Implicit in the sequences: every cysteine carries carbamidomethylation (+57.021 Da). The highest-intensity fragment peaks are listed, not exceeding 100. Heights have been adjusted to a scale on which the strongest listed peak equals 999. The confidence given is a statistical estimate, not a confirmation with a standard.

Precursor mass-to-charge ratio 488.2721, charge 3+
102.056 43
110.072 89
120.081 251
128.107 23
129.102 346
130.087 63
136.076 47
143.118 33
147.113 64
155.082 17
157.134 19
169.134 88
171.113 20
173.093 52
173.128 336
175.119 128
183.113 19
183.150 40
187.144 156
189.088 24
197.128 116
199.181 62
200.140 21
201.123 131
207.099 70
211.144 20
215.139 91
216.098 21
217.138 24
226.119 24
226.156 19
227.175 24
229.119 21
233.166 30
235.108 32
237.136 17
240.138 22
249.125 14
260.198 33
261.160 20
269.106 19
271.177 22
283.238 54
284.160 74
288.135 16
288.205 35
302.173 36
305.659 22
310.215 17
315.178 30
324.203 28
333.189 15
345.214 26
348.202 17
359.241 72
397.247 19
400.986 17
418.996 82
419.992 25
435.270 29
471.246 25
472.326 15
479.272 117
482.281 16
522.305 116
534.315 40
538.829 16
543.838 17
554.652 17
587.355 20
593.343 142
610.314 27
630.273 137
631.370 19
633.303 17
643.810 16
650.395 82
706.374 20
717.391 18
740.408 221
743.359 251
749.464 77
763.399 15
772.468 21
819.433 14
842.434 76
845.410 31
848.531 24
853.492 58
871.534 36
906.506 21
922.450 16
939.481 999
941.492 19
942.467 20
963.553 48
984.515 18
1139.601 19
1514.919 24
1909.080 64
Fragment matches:
175.119: y1
288.205: y2
435.270: y3
522.305: y4
593.343: y5
740.408: y6
853.492: y7
984.515: y8
479.272: b4
240.138: b4++
610.314: b5
305.659: b5++
941.492: b8
471.246: b8++
271.177: y2-NH3
226.119: b2-NH3
324.203: b3-H2O
706.374: b6-NH3
110.072: immonium H
120.081: immonium F
Top candidate: NKVHMIFASFIR [secure]
PTMs: none; Molecular formula: C68H107N19O15S; Theoretical neutral mass: 1461.7915 Da; Backbone bonds with an ion: 8 of 11; Protein: Pyruvate kinase (CDC19, P46614); Organism: Candida albicans; Stretches of unproven order: N1-H4

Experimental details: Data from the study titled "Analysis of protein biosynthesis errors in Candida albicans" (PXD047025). The sample was sourced from Candida albicans. Sample conditions: strain: T0; genotype: wild type; material: cells; medium: YPD; time: exponential phase (OD 1.0-1.5). Peptides were produced with trypsin as the protease. The data come from Q Exactive.